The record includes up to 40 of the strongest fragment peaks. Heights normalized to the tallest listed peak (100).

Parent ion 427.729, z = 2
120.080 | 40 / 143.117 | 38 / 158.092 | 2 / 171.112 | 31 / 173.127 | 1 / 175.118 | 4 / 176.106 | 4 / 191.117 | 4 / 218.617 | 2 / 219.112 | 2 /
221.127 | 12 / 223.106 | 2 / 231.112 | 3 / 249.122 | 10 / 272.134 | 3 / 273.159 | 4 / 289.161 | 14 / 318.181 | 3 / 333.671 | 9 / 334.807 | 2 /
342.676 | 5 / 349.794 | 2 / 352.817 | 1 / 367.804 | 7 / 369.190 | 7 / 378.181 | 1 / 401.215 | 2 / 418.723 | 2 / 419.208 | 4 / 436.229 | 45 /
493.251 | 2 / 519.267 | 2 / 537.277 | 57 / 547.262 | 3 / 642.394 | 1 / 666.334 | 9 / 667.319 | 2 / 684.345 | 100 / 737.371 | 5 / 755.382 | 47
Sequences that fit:
1. VAFTFGGR	99%
PTMs: none
Formula: C40H59N11O10
Cleavages seen: 6 of 7
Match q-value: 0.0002
Fragment assignments:
m/z 175.12: y1
m/z 289.16: y3
m/z 436.23: y4
m/z 218.62: y4 2+
m/z 537.28: y5
m/z 684.35: y6
m/z 342.68: y6 2+
m/z 755.38: y7
m/z 171.11: b2
m/z 318.18: b3
m/z 158.09: y1-NH3
m/z 272.13: y3-NH3
m/z 519.27: y5-H2O
m/z 666.33: y6-H2O
m/z 667.32: y6-NH3
m/z 333.67: y6-H2O 2+
m/z 737.37: y7-H2O
m/z 369.19: y7-H2O 2+
m/z 401.22: b4-H2O
m/z 143.12: a2
m/z 418.72: parent-H2O 2+
m/z 191.12: int(AF-CO)
m/z 219.11: int(AF)
m/z 221.13: int(FT-CO)
m/z 231.11: int(FT-H2O)
m/z 249.12: int(FT)
m/z 120.08: immonium F

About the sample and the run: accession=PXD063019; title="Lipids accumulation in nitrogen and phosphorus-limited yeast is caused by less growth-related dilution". The study covers Yarrowia lipolytica and Rhodotorula toruloides. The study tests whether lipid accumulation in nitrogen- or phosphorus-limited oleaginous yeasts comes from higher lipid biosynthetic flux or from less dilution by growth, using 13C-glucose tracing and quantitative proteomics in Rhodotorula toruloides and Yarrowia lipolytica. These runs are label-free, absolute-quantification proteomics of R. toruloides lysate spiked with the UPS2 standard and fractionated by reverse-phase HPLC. The sample: strain: IFO0880; material: cells; method: label-free data-dependent acquisition, Orbitrap Fusion Lumos. The protease used was trypsin. Fragmentation mode: HCD.